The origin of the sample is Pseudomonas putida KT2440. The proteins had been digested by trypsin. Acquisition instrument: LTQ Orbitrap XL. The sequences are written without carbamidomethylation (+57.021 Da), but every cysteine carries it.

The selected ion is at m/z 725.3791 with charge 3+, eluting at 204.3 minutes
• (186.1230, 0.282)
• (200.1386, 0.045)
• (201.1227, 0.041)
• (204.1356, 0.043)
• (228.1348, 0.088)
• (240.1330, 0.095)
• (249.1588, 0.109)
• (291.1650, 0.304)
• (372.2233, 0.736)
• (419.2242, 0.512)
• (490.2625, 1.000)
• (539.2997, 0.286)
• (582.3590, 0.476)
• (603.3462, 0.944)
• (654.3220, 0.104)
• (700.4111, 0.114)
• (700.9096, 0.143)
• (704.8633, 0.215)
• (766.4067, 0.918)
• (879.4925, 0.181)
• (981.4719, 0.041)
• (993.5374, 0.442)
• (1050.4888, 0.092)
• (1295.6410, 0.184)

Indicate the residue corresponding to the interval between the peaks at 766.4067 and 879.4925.
Gap: 113.0858 | Match: leucine or isoleucine (L/I) | Residue mass: 113.0841

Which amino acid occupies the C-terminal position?
Lysine [K].

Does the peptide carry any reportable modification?
Yes. Mods: cyclisation to pyroglutamate on the N-terminus.

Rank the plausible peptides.
(pyro)-QKWIDQAQSLNLYIAGASGK, confident

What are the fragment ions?
y6: 490.2625
y7: 603.3462
y8: 766.4067
y5: 419.2242
y10: 993.5374
y3: 291.1650
b4: 539.2997
y2-H2O: 186.1230
b12^2+: 704.8633
b11: 1295.6410
y9: 879.4925
b5: 654.3220
b2: 240.1330
b9-H2O: 1050.4888
int LN: 228.1348
int LN-CO: 200.1386
y2: 204.1356
int SL: 201.1227
b8: 981.4719

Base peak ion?
m/z: 490.2625 | Ion: y6 | Description: the last 6 residues (AGASGK), charge 1+